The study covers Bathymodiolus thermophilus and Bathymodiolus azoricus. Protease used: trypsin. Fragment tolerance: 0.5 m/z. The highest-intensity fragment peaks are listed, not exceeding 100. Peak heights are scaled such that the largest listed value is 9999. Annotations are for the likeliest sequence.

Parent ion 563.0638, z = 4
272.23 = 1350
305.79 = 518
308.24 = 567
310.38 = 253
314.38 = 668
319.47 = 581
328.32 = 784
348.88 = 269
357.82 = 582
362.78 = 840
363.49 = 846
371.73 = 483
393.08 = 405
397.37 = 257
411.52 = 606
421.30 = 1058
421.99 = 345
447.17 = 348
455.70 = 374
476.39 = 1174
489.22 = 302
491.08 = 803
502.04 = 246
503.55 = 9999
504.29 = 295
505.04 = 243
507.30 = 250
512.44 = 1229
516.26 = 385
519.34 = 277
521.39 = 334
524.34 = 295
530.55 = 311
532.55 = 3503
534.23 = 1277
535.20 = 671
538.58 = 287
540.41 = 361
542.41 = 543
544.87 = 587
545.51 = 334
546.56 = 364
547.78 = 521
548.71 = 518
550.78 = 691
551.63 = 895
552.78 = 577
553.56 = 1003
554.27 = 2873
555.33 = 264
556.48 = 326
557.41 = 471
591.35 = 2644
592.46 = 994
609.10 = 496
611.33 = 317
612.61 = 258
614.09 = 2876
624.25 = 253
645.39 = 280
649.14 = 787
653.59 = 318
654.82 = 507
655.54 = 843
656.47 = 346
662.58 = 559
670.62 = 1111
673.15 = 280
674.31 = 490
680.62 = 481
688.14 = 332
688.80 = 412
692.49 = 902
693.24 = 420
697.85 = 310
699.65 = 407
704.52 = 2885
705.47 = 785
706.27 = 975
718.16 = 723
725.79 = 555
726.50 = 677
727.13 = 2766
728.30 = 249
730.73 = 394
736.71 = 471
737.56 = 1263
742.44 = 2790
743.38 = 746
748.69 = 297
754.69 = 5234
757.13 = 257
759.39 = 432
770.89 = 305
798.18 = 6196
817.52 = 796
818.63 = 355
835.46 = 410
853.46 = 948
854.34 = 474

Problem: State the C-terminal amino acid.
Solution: Arginine (R).

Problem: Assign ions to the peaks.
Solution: 557.41: y4 | 704.52: y5 +F | 421.30: y6²⁺ +H | 614.09: y10²⁺ | 670.62: y11²⁺ +L | 706.27: y12²⁺ +A | 754.69: y13²⁺ +P | 798.18: y14²⁺ +S | 542.41: b5 | 655.54: b6 +L | 742.44: b7 +S | 512.44: b10²⁺ +PAL | 503.55: y13³⁺ or b10-H2O²⁺ | 656.47: b6 isotope | 705.47: y5 isotope | 743.38: b7 isotope

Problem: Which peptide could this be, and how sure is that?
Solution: IRGNTLSPALGQVTHFPVWR
Probability: 99%

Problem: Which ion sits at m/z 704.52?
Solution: The identity of the m/z 704.52 peak is y5: the last 5 residues (FPVWR), charge 1+.

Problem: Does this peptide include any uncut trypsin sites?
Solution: 1, namely after R2.

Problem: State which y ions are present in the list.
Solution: y4, y5, y6, y10, y11, y12, y13 and y14.